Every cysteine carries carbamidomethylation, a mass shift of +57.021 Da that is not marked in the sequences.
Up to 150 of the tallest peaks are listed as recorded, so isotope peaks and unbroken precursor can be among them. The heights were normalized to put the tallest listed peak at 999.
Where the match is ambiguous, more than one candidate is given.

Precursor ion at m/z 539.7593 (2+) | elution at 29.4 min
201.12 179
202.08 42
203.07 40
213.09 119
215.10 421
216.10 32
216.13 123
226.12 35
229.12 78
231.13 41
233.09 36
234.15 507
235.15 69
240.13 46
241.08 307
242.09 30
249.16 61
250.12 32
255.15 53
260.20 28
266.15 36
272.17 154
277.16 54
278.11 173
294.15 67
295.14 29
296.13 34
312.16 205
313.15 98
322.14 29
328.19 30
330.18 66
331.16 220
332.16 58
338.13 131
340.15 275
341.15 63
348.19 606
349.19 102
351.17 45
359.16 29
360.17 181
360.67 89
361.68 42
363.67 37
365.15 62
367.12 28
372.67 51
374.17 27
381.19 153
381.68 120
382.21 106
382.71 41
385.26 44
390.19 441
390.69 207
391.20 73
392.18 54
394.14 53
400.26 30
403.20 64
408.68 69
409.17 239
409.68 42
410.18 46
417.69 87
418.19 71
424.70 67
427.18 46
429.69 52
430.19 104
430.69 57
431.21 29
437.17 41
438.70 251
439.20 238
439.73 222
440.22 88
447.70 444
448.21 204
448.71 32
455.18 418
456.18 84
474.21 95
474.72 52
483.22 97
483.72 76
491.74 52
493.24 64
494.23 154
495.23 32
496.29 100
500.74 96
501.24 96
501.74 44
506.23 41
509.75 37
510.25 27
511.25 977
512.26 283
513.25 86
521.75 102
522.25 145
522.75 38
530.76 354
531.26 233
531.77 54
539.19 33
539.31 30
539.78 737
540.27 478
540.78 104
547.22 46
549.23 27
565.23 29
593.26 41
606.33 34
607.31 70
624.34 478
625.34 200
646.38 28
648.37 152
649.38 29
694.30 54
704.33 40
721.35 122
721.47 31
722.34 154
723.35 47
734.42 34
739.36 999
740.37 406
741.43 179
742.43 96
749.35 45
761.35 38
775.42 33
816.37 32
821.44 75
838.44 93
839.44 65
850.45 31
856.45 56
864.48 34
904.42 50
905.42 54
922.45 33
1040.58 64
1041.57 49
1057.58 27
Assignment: [Gln->pyro-Glu]-QEVDLYNSK [firm]
Error: +5.7 ppm
Share of listed intensity explained: 48%
Bonds covered: 6 of 8
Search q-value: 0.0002
Order taken from the database: Q1-E2, S8-K9
Peak annotations: [(234.15, "y2 +SK"), (348.19, "y3 +N"), (511.25, "y4 +Y"), (624.34, "y5 +L"), (739.36, "y6 +D"), (838.44, "y7 +V"), (241.08, "b2 +[Gln->pyro-Glu]-QE"), (340.15, "b3 +V"), (455.18, "b4 +D"), (216.13, "y2-H2O"), (330.18, "y3-H2O"), (331.16, "y3-NH3"), (493.24, "y4-H2O"), (494.23, "y4-NH3"), (606.33, "y5-H2O"), (607.31, "y5-NH3"), (721.35, "y6-H2O"), (722.34, "y6-NH3"), (322.14, "b3-H2O"), (437.17, "b4-H2O"), (213.09, "a2"), (312.16, "a3"), (427.18, "a4"), (201.12, "int. EV-CO"), (202.08, "int. NS"), (215.10, "int. VD"), (229.12, "int. EV"), (249.16, "int. LY-CO"), (250.12, "int. YN-CO"), (277.16, "int. LY"), (278.11, "int. YN"), (328.19, "int. VDL"), (365.15, "int. YNS"), (391.20, "int. LYN"), (506.23, "int. DLYN"), (235.15, "y2 M+1"), (242.09, "b2 M+1"), (332.16, "y3-NH3 M+1"), (341.15, "b3 M+1"), (349.19, "y3 M+1"), (456.18, "b4 M+1"), (495.23, "y4-NH3 M+1"), (512.26, "y4 M+1"), (625.34, "y5 M+1"), (723.35, "y6-NH3 M+1"), (740.37, "y6 M+1"), (839.44, "y7 M+1")]

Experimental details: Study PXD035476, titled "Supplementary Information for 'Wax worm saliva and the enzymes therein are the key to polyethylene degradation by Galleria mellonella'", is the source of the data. Species: Galleria mellonella. Sample conditions: material: saliva; time: larva; medium: beeswax. The protein sample was treated with trypsin for digestion. The data come from Q Exactive HF.